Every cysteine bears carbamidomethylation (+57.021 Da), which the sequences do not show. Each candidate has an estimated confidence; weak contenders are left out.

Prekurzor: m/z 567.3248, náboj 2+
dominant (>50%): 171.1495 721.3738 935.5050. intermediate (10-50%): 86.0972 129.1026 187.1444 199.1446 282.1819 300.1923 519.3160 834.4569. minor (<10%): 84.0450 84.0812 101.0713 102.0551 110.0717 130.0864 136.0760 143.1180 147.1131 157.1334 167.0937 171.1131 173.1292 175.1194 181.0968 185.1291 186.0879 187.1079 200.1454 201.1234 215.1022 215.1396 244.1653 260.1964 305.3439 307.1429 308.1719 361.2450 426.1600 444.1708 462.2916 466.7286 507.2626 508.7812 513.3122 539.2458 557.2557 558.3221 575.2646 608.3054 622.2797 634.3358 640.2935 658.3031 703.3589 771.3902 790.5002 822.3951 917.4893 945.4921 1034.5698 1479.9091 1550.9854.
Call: VVTLSDGTTIK, secure
PTMs: none
Theoretical neutral mass: 1132.6340 Da
Matched intensity: 79%
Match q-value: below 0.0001
Protein: Amine oxidase domain-containing protein (BJF96_g5050, A0A2J8ECS8)
Residues: 249-259
Neutral mass: 1132.635 Da
Residues whose order the peaks leave open: none
Assigned peaks:
84.0812: immonium K-NH3
86.0972: immonium L/I
129.1026: y1-H2O
130.0864: y1-NH3
147.1131: y1
171.1495: a2
173.1292: VT-CO internal
187.1444: TL-CO internal
199.1446: b2
200.1454: b2 M+1
201.1234: VT internal
215.1396: TL internal
260.1964: y2
282.1819: b3-H2O
300.1923: b3
361.2450: y3
462.2916: y4
508.7812: y10-H2O^2
519.3160: y5
558.3221: parent-H2O^2
634.3358: y6
703.3589: y7-H2O
721.3738: y7
834.4569: y8
917.4893: y9-H2O
935.5050: y9
1034.5698: y10

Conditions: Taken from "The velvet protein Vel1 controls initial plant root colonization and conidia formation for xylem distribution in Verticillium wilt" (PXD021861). The sample under study is from Verticillium dahliae JR2. Sample conditions: strain: JR2; material: mycelium; medium: potato dextrose medium; time: 72 h growth; extract: GFP-Trap affinity pull-down. The proteins were cleaved with trypsin. Acquisition was done on Q Exactive HF. The peak lists were processed by MaxQuant, which moves fragments of known charge to their 1+ m/z.